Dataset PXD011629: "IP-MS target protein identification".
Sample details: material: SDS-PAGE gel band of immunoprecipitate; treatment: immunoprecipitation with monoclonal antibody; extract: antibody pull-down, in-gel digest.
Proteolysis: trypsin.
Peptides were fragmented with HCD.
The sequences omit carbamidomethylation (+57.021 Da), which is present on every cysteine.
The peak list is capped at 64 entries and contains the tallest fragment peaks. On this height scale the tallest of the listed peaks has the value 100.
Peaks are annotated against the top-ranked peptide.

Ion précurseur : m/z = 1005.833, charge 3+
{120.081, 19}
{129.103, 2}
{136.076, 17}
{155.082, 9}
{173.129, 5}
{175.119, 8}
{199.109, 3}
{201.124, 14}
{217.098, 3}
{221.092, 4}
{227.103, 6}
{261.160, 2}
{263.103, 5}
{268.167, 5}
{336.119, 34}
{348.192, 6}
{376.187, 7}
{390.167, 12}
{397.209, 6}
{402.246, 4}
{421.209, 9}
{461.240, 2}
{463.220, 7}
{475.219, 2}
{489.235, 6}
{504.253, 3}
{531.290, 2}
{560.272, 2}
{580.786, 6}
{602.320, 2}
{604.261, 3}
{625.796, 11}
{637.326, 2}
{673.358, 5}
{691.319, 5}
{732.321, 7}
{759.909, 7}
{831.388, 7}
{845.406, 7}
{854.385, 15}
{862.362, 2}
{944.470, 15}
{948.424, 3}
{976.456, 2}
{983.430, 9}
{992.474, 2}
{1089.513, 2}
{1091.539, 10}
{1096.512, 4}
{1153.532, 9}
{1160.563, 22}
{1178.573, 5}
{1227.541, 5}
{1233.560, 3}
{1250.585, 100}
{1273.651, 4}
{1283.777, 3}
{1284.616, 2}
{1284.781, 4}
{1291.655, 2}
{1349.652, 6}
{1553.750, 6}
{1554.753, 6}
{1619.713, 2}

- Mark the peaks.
  120.081: imm F, 136.076: imm Y, 155.082: int(PG), 173.129: int(SI-CO), 175.119: y1, 201.124: int(SI), 261.160: int(LF), 263.103: int(FD), 268.167: int(PGL), 348.192: int(LFS), 376.187: int(IFD), 397.209: int(PGLE), 402.246: y3, 463.220: int(SIFD), 475.219: int(PFTE), 531.290: y4, 560.272: int(PGLEY), 604.261: int(PFTEE), 625.796: y10++, 691.319: y5, 732.321: int(PFTEEQ), 831.388: b7, 854.385: y6, 944.470: b8, 983.430: y7, 1091.539: b9, 1096.512: y8, 1153.532: y9, 1160.563: b10-H2O, 1178.573: b10, 1233.560: y10-NH3, 1250.585: y10, 1273.651: b11-H2O, 1291.655: b11, 1349.652: y11, 1553.750: b13, 1554.753: b13 iso1

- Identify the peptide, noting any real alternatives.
  VPFTEEQLFSIFDIVPGLEYCEVQR 0.99

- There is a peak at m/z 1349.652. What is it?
  m/z 1349.652 is labelled y11, which refers to the last 11 residues (VPGLEYCEVQR), charge 1+.

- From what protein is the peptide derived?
  RNA-binding protein 45 (RBM45, Q8IUH3, Homo sapiens), residues 256 to 280.

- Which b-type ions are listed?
  b7, b8, b9, b10, b11 and b13.

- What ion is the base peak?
  m/z 1250.585 is labelled y10, which refers to the last 10 residues (PGLEYCEVQR), charge 1+.